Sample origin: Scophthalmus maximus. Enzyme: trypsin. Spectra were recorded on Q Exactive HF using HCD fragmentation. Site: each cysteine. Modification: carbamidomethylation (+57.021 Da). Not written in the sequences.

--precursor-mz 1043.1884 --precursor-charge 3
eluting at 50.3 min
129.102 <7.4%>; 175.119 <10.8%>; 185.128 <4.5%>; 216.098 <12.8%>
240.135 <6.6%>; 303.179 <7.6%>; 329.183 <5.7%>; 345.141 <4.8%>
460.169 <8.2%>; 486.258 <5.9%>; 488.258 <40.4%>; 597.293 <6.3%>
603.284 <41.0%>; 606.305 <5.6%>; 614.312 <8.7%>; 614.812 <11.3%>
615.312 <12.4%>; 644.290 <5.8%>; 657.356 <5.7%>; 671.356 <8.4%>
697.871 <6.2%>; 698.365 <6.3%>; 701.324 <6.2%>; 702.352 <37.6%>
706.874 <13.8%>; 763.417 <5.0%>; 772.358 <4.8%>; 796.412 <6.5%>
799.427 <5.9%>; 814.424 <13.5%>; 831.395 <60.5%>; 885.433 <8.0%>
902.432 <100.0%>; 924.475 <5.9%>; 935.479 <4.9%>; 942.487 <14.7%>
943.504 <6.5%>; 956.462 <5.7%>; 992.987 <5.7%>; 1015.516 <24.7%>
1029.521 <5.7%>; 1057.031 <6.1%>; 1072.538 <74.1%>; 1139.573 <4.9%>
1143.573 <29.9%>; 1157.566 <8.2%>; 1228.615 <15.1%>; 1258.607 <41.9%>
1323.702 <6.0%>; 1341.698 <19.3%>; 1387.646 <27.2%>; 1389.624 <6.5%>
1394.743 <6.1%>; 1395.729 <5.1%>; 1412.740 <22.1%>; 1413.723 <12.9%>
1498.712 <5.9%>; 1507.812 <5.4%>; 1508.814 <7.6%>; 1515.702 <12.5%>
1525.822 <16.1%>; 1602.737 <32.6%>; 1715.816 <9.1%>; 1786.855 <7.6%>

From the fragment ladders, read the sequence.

For the precursor at m/z 1043.1884 in charge state 3+, the neutral mass is 3126.543 Da.

Stepping through the y ions from the C-terminus, beginning from water plus a proton (19.018):
y1 175.119: +156.101 = R
y2 303.179: +128.060 = Q
y4 488.258: +185.079 = a gap that fits A + N, or G + Q (order open)
y5 603.284: +115.026 = D
y6 702.352: +99.068 = V
y7 831.395: +129.043 = E
y8 902.432: +71.037 = A
y9 1015.516: +113.084 = L/I
y10 1072.538: +57.022 = G
y11 1143.573: +71.035 = A
y12 1258.607: +115.034 = D
y13 1387.646: +129.039 = E
y14 1515.702: +128.056 = Q
y15 1602.737: +87.035 = S
y16 1715.816: +113.079 = L/I
y17 1786.855: +71.039 = A
Beyond the last y ion, up to the whole peptide (MH+): 1340.70 = an unresolved gap

Starting from a proton (1.007), the b series reads from the N-terminus:
b ion 486.258: +485.251 = an unresolved gap
b ion 614.312: +128.054 = Q
b ion 814.424: +200.112 = a gap that fits L/I + S, or T + V (order open)
b ion 942.487: +128.063 = Q
b ion 1029.521: +87.034 = S
b ion 1157.566: +128.045 = Q
b ion 1228.615: +71.049 = A
b ion 1341.698: +113.083 = L/I
b ion 1412.740: +71.042 = A
b ion 1525.822: +113.082 = L/I

What the steps support is {485.251}Q{200.112}QSQALALSQEDAGLAEVD{185.079}QR; they leave the rest open. I and L are not distinguished.

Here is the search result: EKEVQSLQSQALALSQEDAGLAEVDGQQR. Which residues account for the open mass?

EKEV weighs 485.249, for the gap of 485.251.
SL weighs 200.116, for the gap of 200.112.
GQ weighs 185.080, for the gap of 185.079.
Total: 3126.543 Da calculated, 3126.543 Da from the precursor.

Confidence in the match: 0.99
Explained peaks:
- 175.119: y1
- 185.128: int(AL)
- 216.098: int(QS)
- 240.135: b2-18
- 303.179: y2
- 329.183: int(QSL)
- 345.141: int(SQE)
- 460.169: int(SQED)
- 486.258: b4
- 488.258: y4
- 597.293: b5-17
- 603.284: y5
- 606.305: b11-17^2+
- 614.312: b5
- 614.812: b11^2+
- 615.312: b11^2+ isotope
- 671.356: b12^2+
- 697.871: b13-18^2+
- 698.365: b13-17^2+
- 702.352: y6
- 706.874: b13^2+
- 763.417: b14^2+
- 796.412: b7-18
- 814.424: b7
- 831.395: y7
- 902.432: y8
- 924.475: b8-18
- 935.479: b17^2+
- 942.487: b8
- 992.987: b18^2+
- 1015.516: y9
- 1029.521: b9
- 1057.031: b20^2+
- 1072.538: y10
- 1139.573: b10-18
- 1143.573: y11
- 1157.566: b10
- 1228.615: b11
- 1258.607: y12
- 1323.702: b12-18
- 1341.698: b12
- 1387.646: y13
- 1394.743: b13-18
- 1412.740: b13
- 1507.812: b14-18
- 1508.814: b14-18 isotope
- 1515.702: y14
- 1525.822: b14
- 1602.737: y15
- 1715.816: y16
- 1786.855: y17